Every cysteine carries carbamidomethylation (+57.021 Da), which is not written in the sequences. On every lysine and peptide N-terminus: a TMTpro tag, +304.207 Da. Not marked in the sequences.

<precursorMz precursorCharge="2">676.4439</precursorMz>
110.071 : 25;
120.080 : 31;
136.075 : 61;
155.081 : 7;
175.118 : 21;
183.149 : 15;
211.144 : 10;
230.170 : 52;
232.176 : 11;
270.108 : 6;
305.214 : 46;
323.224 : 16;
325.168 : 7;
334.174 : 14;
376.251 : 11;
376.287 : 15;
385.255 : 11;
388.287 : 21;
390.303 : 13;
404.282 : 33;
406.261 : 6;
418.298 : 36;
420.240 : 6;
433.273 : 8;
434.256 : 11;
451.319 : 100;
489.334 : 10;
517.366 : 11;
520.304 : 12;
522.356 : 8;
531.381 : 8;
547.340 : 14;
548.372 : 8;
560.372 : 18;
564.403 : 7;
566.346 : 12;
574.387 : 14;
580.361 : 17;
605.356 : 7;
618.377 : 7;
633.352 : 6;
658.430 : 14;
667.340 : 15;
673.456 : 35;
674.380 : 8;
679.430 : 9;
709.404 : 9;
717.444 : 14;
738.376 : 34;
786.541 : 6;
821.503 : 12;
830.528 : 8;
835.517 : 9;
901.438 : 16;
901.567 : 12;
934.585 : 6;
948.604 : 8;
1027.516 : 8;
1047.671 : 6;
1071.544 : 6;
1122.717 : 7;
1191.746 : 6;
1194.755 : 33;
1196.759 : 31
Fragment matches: 305.214 [intact tag], 376.287 [a1], 404.282 [b1], 451.319 [y1], 517.366 [b2], 566.346 [y2], 574.387 [b3], 673.456 [b4], 679.430 [y3], 786.541 [b5], 835.517 [y5], 901.567 [b6], 948.604 [y6]
Assignment: VLGVIDK, probability 99%
Modified residues: only the fixed ones; Molecular formula: C50[13C]14H112N10[15N]4O16; Matched intensity: 29%; Cleavages seen: 6 of 6; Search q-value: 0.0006; From protein: Ribosomal protein S6 kinase delta-1 (Rps6kc1, Q8BLK9); Protein positions: 341-347; Measured neutral mass: 1350.873 Da; Stretches of unproven order: none
Probably co-isolated: NTM(+15.99)AYIGFVEEK [z=3] - 520.304 [b2], 580.361 [y2], 667.340 [b3], 709.404 [y3], 738.376 [b4], 901.438 [b5], 1071.544 [b7]

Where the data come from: Species: Mus musculus. The sample: material: chondrocytes; extract: total protein (unenriched); fraction: 04. Proteolysis was carried out with trypsin. The instrument in this experiment was Orbitrap Fusion Lumos.